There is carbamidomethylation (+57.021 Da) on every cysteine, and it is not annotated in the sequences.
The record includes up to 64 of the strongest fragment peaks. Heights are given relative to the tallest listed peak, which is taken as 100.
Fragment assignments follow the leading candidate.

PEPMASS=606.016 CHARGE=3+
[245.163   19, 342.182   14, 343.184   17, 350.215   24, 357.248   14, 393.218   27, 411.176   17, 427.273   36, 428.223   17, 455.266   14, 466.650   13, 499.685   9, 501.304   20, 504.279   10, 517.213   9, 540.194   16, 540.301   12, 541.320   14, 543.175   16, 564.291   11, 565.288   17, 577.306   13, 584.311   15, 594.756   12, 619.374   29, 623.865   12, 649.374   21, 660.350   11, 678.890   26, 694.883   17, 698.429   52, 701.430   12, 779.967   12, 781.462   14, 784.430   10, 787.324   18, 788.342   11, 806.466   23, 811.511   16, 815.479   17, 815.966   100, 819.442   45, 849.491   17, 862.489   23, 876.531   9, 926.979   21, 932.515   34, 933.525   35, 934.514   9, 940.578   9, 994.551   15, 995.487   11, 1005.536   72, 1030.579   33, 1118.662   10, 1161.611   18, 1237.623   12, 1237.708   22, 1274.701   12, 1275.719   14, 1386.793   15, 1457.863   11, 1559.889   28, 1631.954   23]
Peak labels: 357.248: y3, 698.429: y6, 811.511: y7, 1237.708: y11, 619.374: y11++, 779.967: y14++, 815.479: y15++, 1005.536: b10, 678.890: y12-H2O++, 806.466: y15-H2O++, 455.266: IPML internal, 540.301: PSLEI internal
Ranked matches:
  SVAAIHPSLEIPMLIPK (confidence 90%)
Theoretical neutral mass: 1815.0328 Da
Intensity explained: 24%
Bonds covered: 6 of 16
Measured neutral mass: 1815.026 Da
Stretches of unproven order: S1-V2, A4-H6, P7-E10, P12-L14, I15-K17

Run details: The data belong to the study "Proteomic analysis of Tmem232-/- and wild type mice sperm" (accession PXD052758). organism=Mus musculus. Sample conditions: material: sperm from caudal epididymis; time: 8 weeks old; multiplexed genotypes: Tmem232 knockout and wild type. The protease here was trypsin. Which instrument? timsTOF Pro. Fragment m/z values are singly charged equivalents where a charge could be assigned, and as recorded otherwise.